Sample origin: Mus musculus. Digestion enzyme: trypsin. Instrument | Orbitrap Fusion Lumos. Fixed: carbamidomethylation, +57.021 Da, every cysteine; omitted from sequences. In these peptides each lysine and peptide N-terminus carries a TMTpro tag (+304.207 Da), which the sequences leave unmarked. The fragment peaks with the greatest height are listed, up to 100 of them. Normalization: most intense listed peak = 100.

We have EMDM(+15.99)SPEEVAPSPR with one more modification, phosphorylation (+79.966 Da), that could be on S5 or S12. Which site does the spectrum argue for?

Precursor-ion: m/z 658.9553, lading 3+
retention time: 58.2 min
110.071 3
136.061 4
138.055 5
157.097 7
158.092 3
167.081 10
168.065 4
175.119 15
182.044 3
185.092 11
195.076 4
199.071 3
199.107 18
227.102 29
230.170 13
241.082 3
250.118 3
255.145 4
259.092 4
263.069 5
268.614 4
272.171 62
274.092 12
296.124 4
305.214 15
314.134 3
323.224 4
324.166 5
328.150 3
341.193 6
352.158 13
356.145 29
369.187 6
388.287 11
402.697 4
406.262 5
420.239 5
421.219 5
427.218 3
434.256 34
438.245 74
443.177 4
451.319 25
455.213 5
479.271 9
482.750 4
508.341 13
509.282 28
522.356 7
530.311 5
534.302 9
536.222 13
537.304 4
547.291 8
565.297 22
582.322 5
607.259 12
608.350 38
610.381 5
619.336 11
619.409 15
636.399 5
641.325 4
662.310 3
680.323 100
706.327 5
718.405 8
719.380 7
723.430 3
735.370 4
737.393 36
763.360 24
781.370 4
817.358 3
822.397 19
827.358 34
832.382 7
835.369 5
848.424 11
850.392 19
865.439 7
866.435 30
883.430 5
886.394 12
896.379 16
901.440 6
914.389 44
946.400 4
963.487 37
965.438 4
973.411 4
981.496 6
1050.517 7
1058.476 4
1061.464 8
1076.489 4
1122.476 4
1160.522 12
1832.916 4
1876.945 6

The site that agrees with y4 at 536.222, y5 at 607.259 and b5 at 914.389 is S12 and not S5. Modification site S12, peptide EMDM(+15.99)SPEEVAPS(+79.97)PR.

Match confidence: 99%
Ions assigned: 157.10 is int(SP-CO) | 158.09 is y1-NH3 | 167.08 is int(SP-H2O) | 175.12 is y1 | 185.09 is int(SP) | 199.11 is int(PE-CO) | 227.10 is int(PE) | 241.08 is int(EE-H2O) | 255.15 is y2-NH3 | 259.09 is int(EE) | 263.07 is int(DM(+15.99)) | 268.61 is y4++ | 272.17 is y2 | 296.12 is int(SPE-H2O) | 305.21 is cleaved tag | 314.13 is int(SPE) | 341.19 is y3-H3PO4 | 356.15 is int(PEE) | 406.26 is a1 | 434.26 is b1 | 438.25 is y4-H3PO4 | 443.18 is int(SPEE) | 455.21 is int(PEEV) | 509.28 is y5-H3PO4 | 536.22 is y4 | 537.30 is a2 | 547.29 is b2-H2O | 565.30 is b2 | 607.26 is y5 | 608.35 is y6-H3PO4 | 662.31 is b3-H2O | 680.32 is b3 | 706.33 is y6 | 737.39 is y7-H3PO4 | 763.36 is b4-CH4SO | 817.36 is y7-H2O | 827.36 is b4 | 835.37 is y7 | 850.39 is b5-CH4SO | 866.44 is y8-H3PO4 | 886.39 is a5 | 896.38 is b5-H2O | 914.39 is b5 | 946.40 is y8-H2O | 963.49 is y9-H3PO4 | 1050.52 is y10-H3PO4 | 1061.46 is y9 | 1076.49 is b7-CH4SO | 1122.48 is b7-H2O